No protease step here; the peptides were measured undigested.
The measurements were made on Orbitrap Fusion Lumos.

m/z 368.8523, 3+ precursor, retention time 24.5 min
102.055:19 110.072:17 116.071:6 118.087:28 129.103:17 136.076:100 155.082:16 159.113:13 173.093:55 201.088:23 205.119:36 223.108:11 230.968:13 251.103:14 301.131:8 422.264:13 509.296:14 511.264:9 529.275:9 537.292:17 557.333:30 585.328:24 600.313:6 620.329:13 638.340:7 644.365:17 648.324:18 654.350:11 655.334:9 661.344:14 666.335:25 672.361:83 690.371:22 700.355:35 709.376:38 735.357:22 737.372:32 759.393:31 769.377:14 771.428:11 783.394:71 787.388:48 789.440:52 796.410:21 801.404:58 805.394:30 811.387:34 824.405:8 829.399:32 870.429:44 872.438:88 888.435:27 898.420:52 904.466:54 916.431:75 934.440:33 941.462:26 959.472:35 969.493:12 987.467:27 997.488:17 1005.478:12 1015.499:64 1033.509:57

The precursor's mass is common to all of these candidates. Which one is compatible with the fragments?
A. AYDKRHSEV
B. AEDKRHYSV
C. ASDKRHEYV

Selected: B, AEDKRHYSV. Matching b and y ions: 4 for A, 10 for B and 4 for C.

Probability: 99%
Marked peaks: 102.055 E immonium | 110.072 H immonium | 118.087 y1 | 136.076 Y immonium | 173.093 a2 | 201.088 b2 | 205.119 y2 | 422.264 internal-KRH | 529.275 internal-EDKR | 537.292 internal-DKRH | 585.328 internal-KRHY | 600.313 b5 | 661.344 y5 | 709.376 a6 | 737.372 b6 | 771.428 y6-H2O | 789.440 y6 | 904.466 y7 | 959.472 a8 | 987.467 b8 | 1015.499 y8-H2O | 1033.509 y8